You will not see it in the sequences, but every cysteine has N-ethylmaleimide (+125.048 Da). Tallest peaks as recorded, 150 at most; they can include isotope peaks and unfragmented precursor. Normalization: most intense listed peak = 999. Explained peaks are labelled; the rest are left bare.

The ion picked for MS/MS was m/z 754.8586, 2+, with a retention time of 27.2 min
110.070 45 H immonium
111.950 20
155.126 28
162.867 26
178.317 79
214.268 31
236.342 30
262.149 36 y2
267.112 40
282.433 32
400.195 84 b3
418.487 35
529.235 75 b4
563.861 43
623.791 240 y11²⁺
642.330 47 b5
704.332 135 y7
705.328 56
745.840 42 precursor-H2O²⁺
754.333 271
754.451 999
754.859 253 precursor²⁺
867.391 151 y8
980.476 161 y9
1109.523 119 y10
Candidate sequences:
1) VYHELYGAGQESR - secure
Mods: none; Error: -1.9 ppm; Explained intensity: 45%; Backbone bonds with an ion: 6 of 12; Order not shown by the fragments: V1-Y2, G7-E11, S12-R13

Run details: Species in the dataset: Yarrowia lipolytica and Rhodotorula toruloides. Conditions of this sample: strain: IFO0880; material: cells; method: label-free data-dependent acquisition, Orbitrap Fusion Lumos. Proteins were proteolysed with trypsin. Tandem mass spectra were obtained by HCD.